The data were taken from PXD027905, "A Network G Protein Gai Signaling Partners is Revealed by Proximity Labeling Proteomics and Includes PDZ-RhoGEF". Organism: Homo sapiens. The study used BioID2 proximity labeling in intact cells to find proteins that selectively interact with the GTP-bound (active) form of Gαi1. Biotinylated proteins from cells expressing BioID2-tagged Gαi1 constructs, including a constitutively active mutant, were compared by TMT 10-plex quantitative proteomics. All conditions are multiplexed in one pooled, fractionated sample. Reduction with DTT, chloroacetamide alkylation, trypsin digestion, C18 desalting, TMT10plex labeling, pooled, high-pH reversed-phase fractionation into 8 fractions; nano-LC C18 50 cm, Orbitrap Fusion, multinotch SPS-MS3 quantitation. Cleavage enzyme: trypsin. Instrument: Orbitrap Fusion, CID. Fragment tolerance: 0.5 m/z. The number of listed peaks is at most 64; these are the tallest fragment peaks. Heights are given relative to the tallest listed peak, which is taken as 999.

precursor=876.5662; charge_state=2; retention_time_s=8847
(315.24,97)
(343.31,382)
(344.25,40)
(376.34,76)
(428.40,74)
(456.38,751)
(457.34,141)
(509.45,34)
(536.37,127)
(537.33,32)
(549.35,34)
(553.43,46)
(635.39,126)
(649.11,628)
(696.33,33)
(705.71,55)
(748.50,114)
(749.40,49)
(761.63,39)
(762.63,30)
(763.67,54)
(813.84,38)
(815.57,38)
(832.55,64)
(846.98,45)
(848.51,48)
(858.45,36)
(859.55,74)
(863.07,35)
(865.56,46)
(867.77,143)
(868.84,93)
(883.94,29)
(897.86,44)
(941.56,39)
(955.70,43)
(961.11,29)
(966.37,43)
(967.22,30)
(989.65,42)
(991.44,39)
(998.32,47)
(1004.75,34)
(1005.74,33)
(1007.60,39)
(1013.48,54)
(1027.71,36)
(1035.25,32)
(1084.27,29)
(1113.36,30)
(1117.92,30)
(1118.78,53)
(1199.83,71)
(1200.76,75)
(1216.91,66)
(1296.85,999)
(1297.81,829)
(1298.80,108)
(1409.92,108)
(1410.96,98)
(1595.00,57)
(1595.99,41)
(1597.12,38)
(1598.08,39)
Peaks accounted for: 315.24 -> a1, 343.31 -> b1, 376.34 -> y1, 428.40 -> a2, 456.38 -> b2, 457.34 -> b2 iso1, 536.37 -> y2, 537.33 -> y2 iso1, 553.43 -> b3, 635.39 -> y3, 649.11 -> y9^2, 748.50 -> y4, 749.40 -> y4 iso1, 763.67 -> b5, 859.55 -> y5-NH3, 867.77 -> precursor-H2O^2, 989.65 -> y6, 1004.75 -> b7, 1117.92 -> b8, 1216.91 -> b9, 1296.85 -> y9, 1297.81 -> y9 iso1, 1409.92 -> y10, 1410.96 -> y10 iso1
Assignment: (tmt)-LLPPLLQIVC(cam)K(tmt)
Confidence in the match: 99%
Modifications: a TMT 6/10/11-plex tag on the N-terminus, carbamidomethylation on C10 and a TMT 6/10/11-plex tag on K11
Molecular formula: C77[13C]8H148N16[15N]2O18S
Intensity explained: 74%
Source protein: Importin-4 (IPO4, Q8TEX9)
Position in protein: 391-401
Measured neutral mass: 1751.118 Da